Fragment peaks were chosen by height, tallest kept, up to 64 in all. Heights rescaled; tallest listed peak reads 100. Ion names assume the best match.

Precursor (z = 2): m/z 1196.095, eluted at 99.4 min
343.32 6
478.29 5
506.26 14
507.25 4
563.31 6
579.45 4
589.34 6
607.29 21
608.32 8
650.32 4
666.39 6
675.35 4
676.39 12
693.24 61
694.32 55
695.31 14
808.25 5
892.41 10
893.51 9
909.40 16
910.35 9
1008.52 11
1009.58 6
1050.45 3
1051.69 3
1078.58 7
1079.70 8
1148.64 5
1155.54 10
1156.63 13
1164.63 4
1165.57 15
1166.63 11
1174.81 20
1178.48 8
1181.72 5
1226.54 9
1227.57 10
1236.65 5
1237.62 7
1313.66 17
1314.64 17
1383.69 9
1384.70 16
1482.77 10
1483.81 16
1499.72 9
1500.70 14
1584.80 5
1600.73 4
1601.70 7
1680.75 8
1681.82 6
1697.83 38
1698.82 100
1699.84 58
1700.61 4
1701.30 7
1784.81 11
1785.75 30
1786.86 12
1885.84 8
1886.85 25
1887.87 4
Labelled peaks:
m/z 693.24: y6
m/z 808.25: y7
m/z 909.40: y8
m/z 1008.52: y9
m/z 1155.54: y10
m/z 1226.54: y11
m/z 1313.66: y12
m/z 1499.72: y13
m/z 1600.73: y14
m/z 1697.83: y15
m/z 1784.81: y16
m/z 1885.84: y17
m/z 343.32: b1
m/z 506.26: b2
m/z 607.29: b3
m/z 892.41: b6
m/z 1078.58: b7
m/z 1165.57: b8
m/z 1236.65: b9
m/z 1383.69: b10
m/z 1482.77: b11
m/z 1698.82: b13
m/z 1785.75: b14
m/z 675.35: y6-H2O
m/z 589.34: b3-H2O
m/z 676.39: b4-H2O
m/z 1148.64: b8-NH3
m/z 478.29: a2
m/z 579.45: a3
m/z 666.39: a4
m/z 1050.45: a7
m/z 507.25: b2 M+1
m/z 608.32: b3 M+1
m/z 910.35: y8 M+1
m/z 1009.58: y9 M+1
m/z 1166.63: b8 M+1
m/z 1314.64: y12 M+1
m/z 1699.84: b13 M+1
m/z 1786.86: b14 M+1
Possible identities:
1) (+229.16)-IYTSPTWSAFVTDSSWSAR (0.99)
PTMs: a TMT 6/10/11-plex tag on the N-terminus | Chemical formula: C107[13C]4H160N25[15N]O33 | Monoisotopic mass: 2390.1746 Da | Explained intensity: 68% | Measured neutral mass: 2390.175 Da | Stretches of unproven order: S15-R19

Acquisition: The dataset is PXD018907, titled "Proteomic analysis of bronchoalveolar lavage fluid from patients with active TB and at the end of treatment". organism=Homo sapiens. Experimental condition: material: bronchoalveolar lavage fluid supernatant; mixed groups: active TB pretreatment and end of treatment in one TMT set; extract: albumin and IgG depleted, C18 StageTip fractionated peptides; fraction: fraction 7. enzyme=trypsin. Fragmentation: CID; instrument: Orbitrap Fusion Lumos. Fragment tolerance: 0.5 m/z.